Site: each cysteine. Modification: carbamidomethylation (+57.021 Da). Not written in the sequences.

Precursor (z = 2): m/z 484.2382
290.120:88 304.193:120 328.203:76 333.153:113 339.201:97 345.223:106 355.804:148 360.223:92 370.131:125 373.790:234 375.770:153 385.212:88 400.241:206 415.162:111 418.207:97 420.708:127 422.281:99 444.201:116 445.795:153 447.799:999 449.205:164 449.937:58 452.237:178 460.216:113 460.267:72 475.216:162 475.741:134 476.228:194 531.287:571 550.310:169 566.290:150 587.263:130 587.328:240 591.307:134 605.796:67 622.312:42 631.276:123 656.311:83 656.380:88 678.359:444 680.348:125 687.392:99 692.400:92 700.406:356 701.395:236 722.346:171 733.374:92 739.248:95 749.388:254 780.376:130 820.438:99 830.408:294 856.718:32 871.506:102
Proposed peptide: M(+15.99)AAFADGIR
Confidence: 0.99
Not ruled out: none close
Chemical formula: C41H66N12O13S | Calculated monoisotopic mass: 966.4593 Da | Error: +2.6 ppm | Share of listed intensity explained: 21% | Bond coverage: 5 of 8 | Protein match: Glucose-6-phosphate isomerase (pgi, Q57F73) | Protein positions: 126-134 | Protein's organism: Brucella abortus | Precursor neutral mass: 966.462 Da | Order not shown by the fragments: A5-D6, G7-R9
Marked peaks: 345.223: y3; 531.287: y5; 678.359: y6; 749.388: y7; 820.438: y8; 290.120: b3; 328.203: y3-NH3; 452.237: p-CH4SO++

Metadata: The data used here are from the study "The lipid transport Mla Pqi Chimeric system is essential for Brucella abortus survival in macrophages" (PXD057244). Sample: Brucella abortus. Sample conditions: material: cell lysate; extract: Strep-tag affinity pull-down of MpcA (MagStrep XT beads). Peptides were produced with trypsin as the protease. Which instrument? timsTOF Pro.